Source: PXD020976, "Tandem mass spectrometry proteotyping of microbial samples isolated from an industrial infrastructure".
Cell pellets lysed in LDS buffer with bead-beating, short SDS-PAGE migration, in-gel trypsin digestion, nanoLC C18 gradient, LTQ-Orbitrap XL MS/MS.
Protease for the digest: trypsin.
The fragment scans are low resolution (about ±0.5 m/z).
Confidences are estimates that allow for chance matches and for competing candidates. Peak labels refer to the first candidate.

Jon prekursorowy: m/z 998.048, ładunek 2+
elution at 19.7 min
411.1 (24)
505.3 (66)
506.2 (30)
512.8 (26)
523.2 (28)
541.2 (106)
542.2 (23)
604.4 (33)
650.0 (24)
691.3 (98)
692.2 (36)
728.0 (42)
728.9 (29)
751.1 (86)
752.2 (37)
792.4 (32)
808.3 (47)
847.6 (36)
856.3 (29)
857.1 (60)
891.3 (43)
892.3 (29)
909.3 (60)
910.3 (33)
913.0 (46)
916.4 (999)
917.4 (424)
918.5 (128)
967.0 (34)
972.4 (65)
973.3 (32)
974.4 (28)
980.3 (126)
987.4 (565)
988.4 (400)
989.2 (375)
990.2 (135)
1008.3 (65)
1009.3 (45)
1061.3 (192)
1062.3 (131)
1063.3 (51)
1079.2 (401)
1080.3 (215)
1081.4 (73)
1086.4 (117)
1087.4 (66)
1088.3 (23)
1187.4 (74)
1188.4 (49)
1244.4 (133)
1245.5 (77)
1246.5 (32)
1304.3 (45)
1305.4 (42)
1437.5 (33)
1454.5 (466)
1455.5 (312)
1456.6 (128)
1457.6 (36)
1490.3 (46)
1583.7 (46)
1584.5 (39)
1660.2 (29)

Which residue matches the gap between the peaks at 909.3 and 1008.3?
Subtraction gives 99.0, which matches the residue mass of valine (V) (99.1).

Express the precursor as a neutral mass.
1994.081 Da, calculated as (m/z − 1.00728) × 2.

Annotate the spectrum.
505.3	y5
604.4	y6 +V
691.3	y7 +S
916.4	y10 +PGA
987.4	y11 +A
1086.4	y12 +V
1187.4	y13 +T
1244.4	y14 +G
1454.5	y16 +PL
728.0	y16++
1583.7	y17 +E
792.4	y17++
856.3	y18++ +Q
913.0	y19++ +I
541.2	b5
751.1	b7 +PL
808.3	b8 +G
909.3	b9 +T
1008.3	b10 +V
1079.2	b11 +A
523.2	b5-H2O
891.3	b9-H2O
1061.3	b11-H2O
980.3	a10
506.2	y5 13C
542.2	b5 13C
692.2	y7 13C
752.2	b7 13C
910.3	b9 13C
917.4	y10 13C
988.4	y11 13C
1009.3	b10 13C
1062.3	b11-H2O 13C
1080.3	b11 13C
1087.4	y12 13C
1188.4	y13 13C
1245.5	y14 13C
1455.5	y16 13C
1584.5	y17 13C

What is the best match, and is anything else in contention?
IGIQEPLGTVAPGASVSATAR [very high, 99%]

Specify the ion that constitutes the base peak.
Peak m/z 916.4 -> y10: the last 10 residues (PGASVSATAR), charge 1+.

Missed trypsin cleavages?
None present.

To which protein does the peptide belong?
Membrane protein insertase YidC (yidC, A0A2N4TV90, Ralstonia pickettii), residues 296 to 316.

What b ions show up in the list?
b5, b7, b8, b9, b10 and b11.